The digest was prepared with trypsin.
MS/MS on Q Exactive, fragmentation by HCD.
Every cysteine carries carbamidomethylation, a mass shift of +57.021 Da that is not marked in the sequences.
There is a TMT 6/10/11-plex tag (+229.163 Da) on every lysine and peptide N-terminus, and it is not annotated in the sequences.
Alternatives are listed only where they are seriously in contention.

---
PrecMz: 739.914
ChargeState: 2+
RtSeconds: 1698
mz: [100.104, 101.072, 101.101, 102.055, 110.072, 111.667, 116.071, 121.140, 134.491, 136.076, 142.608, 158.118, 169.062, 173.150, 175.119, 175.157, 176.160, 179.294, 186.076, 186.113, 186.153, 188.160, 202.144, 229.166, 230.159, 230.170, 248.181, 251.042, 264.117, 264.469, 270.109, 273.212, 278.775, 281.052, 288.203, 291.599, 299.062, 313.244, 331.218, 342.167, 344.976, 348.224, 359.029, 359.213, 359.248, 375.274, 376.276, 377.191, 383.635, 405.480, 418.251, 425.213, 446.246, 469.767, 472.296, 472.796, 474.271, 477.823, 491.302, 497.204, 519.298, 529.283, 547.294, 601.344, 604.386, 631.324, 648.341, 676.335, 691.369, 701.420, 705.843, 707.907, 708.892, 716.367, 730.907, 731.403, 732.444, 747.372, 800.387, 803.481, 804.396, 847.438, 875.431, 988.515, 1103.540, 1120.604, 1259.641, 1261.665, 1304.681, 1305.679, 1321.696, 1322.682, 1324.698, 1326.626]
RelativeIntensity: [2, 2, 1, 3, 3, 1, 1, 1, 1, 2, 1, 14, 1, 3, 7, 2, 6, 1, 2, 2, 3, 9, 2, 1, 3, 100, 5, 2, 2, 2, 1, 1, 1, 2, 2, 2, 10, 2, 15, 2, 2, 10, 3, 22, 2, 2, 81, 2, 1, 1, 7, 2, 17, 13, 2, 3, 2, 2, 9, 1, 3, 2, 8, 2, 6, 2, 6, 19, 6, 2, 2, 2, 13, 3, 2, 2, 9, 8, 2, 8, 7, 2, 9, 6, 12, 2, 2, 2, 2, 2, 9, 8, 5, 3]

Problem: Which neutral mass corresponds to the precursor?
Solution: A neutral mass of 1477.813 Da follows from (m/z − 1.00728) × 2.

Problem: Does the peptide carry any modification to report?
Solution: No reportable modification.

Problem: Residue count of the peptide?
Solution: The peptide is 10 residues long.

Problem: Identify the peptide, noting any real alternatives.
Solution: ESTEAGALDK
Confidence: 99%

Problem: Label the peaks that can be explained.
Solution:
102.055	imm E
230.170	intact tag
331.218	a1
359.213	b1
359.248	y1-NH3
376.276	y1
418.251	a2
446.246	b2
474.271	y2-NH3
491.302	y2
519.298	a3
529.283	b3-H2O
547.294	b3
604.386	y3
648.341	a4
676.335	b4
730.907	p-H2O(2+)
731.403	p-H2O(2+)+i
732.444	y5
747.372	b5
803.481	y6
804.396	b6
847.438	a7
875.431	b7
988.515	b8
1103.540	b9
1120.604	y9

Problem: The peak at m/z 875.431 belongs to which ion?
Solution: Identity of m/z 875.431: b7 - the first 7 residues (ESTEAGA), charge 1+.

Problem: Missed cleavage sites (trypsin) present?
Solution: Zero.

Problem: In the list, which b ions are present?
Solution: b1, b2, b3, b4, b5, b6, b7, b8 and b9.

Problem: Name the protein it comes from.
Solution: Cullin-7 (Cul7, Q8VE73), residues 93 to 102.